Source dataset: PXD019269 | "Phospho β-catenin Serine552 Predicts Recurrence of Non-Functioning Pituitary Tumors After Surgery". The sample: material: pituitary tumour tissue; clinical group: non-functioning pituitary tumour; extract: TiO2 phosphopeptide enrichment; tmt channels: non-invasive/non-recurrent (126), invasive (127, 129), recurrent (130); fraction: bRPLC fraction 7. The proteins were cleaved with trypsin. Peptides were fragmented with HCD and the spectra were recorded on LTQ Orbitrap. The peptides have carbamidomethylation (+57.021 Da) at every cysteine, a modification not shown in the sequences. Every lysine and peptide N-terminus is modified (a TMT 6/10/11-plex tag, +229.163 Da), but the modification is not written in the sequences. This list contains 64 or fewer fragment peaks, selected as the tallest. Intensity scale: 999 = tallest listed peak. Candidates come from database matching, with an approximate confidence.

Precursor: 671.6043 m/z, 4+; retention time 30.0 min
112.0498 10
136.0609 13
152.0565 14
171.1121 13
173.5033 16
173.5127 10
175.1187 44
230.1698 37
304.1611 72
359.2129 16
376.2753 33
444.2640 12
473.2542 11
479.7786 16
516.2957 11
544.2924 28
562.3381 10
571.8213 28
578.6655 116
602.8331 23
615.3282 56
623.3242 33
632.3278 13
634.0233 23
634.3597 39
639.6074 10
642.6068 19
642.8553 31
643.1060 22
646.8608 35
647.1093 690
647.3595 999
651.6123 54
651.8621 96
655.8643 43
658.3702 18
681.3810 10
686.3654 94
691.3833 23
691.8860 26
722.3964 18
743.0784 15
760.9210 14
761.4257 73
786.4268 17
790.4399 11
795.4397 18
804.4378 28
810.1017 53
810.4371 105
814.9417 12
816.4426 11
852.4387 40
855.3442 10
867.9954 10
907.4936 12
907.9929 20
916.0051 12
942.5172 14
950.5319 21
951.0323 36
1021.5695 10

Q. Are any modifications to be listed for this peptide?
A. Yes, it bears phosphorylation on S7.

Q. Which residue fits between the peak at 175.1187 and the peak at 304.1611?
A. Gap 129.0424: glutamate (E), residue mass 129.0426.

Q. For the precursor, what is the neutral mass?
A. From (m/z − 1.00728) × 4 we get 2682.388 Da.

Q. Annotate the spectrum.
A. 175.1187 (y1 +R), 304.1611 (y2 +E), 479.7786 (y6^2), 571.8213 (y8^2 +PS), 655.8643 (y10^2 +PA), 691.3833 (y11^2 +A), 578.6655 (y14^3 +PVR), 359.2129 (b1 +E), 473.2542 (b2 +N), 544.2924 (b3 +A), 615.3282 (b4 +A), 686.3654 (b5 +A), 646.8608 (y10-18^2), 760.9210 (y12-17^2), 950.5319 (y16-98^2), 1021.5695 (y18-98^2), 852.4387 (b7-98), 602.8331 (b10-98^2), 722.3964 (b13-98^2), 516.2957 (a3), 658.3702 (a5), 647.1093 (parent-98^4), 230.1698 (cleaved tag), 647.3595 (parent-98^4 M+1), 691.8860 (y11^2 M+1), 951.0323 (y16-98^2 M+1)

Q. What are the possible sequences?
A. ENAAAPS[+79.9663]PVRAPAPSPAKEER
Confidence in the match: very high, 98%
Lower-ranked matches: none in contention